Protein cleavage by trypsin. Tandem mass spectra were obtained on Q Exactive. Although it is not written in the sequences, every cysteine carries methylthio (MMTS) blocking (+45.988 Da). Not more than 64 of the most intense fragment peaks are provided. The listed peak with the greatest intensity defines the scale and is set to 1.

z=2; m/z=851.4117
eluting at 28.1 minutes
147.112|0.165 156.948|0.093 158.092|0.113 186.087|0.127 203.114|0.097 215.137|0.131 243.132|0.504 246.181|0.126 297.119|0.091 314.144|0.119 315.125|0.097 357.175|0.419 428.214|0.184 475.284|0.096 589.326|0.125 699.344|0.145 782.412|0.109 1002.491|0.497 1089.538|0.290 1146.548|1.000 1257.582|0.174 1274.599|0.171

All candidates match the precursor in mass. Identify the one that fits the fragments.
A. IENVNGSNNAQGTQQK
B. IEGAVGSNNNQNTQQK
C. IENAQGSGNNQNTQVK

Candidate C. Per candidate, the matched b and y ions number 3 for A, 2 for B and 11 for C.

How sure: 0.99
Peak annotations:
m/z 147.112: y1
m/z 246.181: y2
m/z 475.284: y4
m/z 589.326: y5
m/z 1002.491: y9
m/z 1089.538: y10
m/z 1146.548: y11
m/z 1274.599: y12
m/z 243.132: b2
m/z 357.175: b3
m/z 428.214: b4
m/z 1257.582: y12-NH3
m/z 215.137: a2
m/z 158.092: NA-CO internal
m/z 186.087: NA internal
m/z 314.144: NAQ internal